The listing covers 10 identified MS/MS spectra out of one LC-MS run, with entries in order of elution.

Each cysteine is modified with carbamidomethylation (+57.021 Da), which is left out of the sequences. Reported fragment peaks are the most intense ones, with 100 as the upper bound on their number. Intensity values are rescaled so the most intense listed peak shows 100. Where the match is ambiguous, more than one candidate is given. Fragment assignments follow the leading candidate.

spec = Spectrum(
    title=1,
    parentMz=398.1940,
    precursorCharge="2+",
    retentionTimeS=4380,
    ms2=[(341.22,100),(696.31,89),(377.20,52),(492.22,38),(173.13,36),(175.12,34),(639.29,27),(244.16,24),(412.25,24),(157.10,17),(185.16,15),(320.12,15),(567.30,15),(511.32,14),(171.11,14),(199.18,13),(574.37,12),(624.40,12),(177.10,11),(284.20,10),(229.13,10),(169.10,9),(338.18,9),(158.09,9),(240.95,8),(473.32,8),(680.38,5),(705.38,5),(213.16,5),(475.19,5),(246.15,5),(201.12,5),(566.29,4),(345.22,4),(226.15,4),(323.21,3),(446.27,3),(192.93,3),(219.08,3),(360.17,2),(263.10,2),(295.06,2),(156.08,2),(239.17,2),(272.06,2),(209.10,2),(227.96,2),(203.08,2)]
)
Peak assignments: 157.10 b2, 158.09 y1-NH3, 175.12 y1, 203.08 int MA, 229.13 y2-NH3, 246.15 y2, 263.10 int FD, 320.12 int GFD, 360.17 y3-NH3, 377.20 y3, 475.19 y4-NH3, 492.22 y4, 639.29 y5, 696.31 y6
Sequence: VGFDMAR, 0.99
Further peaks fit a co-eluting peptide: GLIVAPPK, 2+, precursor 397.76. Ions: 171.11 b2, 244.16 y2, 284.20 b3, 341.22 y3, 412.25 y4, 511.32 y5

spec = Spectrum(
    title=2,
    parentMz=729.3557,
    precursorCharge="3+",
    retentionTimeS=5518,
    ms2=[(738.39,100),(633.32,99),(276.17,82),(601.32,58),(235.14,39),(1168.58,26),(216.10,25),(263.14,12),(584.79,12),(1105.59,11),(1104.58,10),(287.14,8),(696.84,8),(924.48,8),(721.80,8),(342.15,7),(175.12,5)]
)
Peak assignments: 175.12 y1, 216.10 int SQ, 235.14 a2, 263.14 b2, 276.17 y2, 287.14 int SQA, 342.15 int PPM[Oxidation], 584.79 y10^2, 601.32 y11-CH4SO^2, 633.32 y11^2, 696.84 y13-NH3^2, 738.39 y6, 924.48 y8, 1104.58 y10-CH4SO, 1105.59 y10-CH4SO M+1, 1168.58 y10
Sequence: VYSQAEVGSPPM[Oxidation]SVPHLDTR, 0.90

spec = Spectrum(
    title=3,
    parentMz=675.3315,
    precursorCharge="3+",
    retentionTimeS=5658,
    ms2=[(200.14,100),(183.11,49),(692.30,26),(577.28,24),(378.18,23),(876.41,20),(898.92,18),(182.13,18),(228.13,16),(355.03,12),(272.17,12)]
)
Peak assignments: 200.14 a2, 228.13 b2, 378.18 y3, 577.28 y5, 692.30 y6, 876.41 y8, 898.92 y18^2
Sequence: QVPASSHADIAAALDAQCAK, 0.90

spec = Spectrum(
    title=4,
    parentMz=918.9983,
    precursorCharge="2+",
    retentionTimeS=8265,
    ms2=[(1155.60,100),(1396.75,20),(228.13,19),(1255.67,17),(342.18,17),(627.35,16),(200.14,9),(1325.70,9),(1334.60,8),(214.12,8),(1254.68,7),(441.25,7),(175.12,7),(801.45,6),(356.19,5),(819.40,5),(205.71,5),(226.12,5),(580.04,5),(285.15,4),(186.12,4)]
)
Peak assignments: 175.12 y1, 186.12 int NV-CO, 200.14 a2, 214.12 int NV, 226.12 int PQ, 228.13 b2, 342.18 b3, 356.19 int NVAA, 441.25 b4, 801.45 y7, 1155.60 y10, 1254.68 y11, 1325.70 y12, 1396.75 y13
Sequence: NINVAAVPQEPLESLSR, 0.99

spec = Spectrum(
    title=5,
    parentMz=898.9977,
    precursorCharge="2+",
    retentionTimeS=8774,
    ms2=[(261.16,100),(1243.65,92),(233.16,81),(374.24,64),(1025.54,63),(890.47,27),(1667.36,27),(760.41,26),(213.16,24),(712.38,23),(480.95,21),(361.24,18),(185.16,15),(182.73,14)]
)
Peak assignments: 233.16 a2, 261.16 b2, 361.24 y3, 374.24 b3, 712.38 y13^2, 1025.54 y9
Sequence: FLLLEGVHQNAVDTLK, 0.90

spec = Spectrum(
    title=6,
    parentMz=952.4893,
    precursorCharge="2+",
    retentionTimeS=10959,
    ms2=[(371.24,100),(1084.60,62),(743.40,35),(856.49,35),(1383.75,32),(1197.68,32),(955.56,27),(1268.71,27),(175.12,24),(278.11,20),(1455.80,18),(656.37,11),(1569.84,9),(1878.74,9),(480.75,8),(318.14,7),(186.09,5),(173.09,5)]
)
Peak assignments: 173.09 b2, 175.12 y1, 186.09 int NA, 278.11 int YN, 318.14 b3-H2O, 371.24 y3, 656.37 y6, 743.40 y7, 856.49 y8, 955.56 y9, 1084.60 y10, 1197.68 y11, 1268.71 y12, 1383.75 y13
Sequence: ATYNADAIEVLSGLDPVR, 0.99

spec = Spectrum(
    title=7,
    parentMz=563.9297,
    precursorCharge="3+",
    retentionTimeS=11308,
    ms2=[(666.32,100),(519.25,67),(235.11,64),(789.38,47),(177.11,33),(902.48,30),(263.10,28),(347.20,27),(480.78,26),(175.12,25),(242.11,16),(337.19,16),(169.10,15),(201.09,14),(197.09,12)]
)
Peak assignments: 175.12 y1, 235.11 a2, 263.10 b2, 347.20 y3, 519.25 y5, 666.32 y6
Sequence: DFELENYLFGDATR, 0.90

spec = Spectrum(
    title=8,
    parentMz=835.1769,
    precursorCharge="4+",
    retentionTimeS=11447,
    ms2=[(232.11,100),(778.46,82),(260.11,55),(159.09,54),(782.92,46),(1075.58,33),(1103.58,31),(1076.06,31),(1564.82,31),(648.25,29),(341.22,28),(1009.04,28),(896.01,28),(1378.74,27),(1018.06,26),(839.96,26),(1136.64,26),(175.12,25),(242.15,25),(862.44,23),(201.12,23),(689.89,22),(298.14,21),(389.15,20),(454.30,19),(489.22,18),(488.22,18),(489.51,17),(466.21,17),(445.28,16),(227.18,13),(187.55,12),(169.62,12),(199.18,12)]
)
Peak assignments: 159.09 Imm-W, 199.18 int LL-CO, 201.12 int SL, 227.18 int LL, 232.11 a2, 242.15 int LQ, 260.11 b2, 389.15 int LDC, 445.28 y4, 488.22 b4, 648.25 b5, 689.89 y12^2, 778.46 y7, 782.92 y13^2, 896.01 y15^2, 1009.04 y18-NH3^2, 1136.64 y10, 1378.74 y12, 1564.82 y13
Sequence: CVLDCITSLQNGADLLWIETEKPHVGQIK, 0.90

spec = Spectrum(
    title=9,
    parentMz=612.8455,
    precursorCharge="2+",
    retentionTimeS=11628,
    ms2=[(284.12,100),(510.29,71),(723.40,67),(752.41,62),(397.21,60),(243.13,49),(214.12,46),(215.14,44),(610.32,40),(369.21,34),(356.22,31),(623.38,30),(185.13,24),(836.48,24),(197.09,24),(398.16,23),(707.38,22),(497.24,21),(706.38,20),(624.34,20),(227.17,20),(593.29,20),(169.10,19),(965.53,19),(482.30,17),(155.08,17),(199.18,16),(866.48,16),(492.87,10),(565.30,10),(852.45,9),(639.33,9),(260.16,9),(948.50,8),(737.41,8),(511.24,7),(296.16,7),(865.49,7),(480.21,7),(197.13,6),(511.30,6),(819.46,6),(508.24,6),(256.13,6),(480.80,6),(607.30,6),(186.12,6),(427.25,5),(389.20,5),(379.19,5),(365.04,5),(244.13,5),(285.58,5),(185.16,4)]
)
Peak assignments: 186.12 a2, 197.09 b2-NH3, 214.12 b2, 260.16 y3, 284.12 int PGE, 356.22 int EIL, 389.20 y4, 397.21 int PGEI, 398.16 int NPGE, 427.25 int IEIA, 480.21 b5-NH3, 497.24 b5, 510.29 int PGEIL, 593.29 b6-NH3, 610.32 b6, 723.40 b7, 819.46 b8-NH3, 836.48 b8, 948.50 b9-NH3, 965.53 b9
Sequence: VNPGEILIEIAG, 0.99

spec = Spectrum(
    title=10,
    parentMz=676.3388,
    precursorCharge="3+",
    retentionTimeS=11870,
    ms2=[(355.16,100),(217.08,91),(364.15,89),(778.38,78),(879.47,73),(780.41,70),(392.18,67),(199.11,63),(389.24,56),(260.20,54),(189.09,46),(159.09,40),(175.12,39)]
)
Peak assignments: 189.09 a2, 199.11 int TP, 217.08 b2, 260.20 y2, 355.16 int PEQ, 364.15 b3, 389.24 y3, 392.18 int VEY, 780.41 y6, 879.47 y7
Sequence: SEFMTPEQVVVEYVELK, 0.90

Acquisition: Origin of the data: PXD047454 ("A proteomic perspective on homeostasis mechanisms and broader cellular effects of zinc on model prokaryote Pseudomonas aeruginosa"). The sample was obtained from Pseudomonas aeruginosa PAO1. Conditions of this sample: material: cells; medium: M9 minimal medium; time: 16 h (mid-log phase). For digestion, trypsin was used. MS instrument: Q Exactive.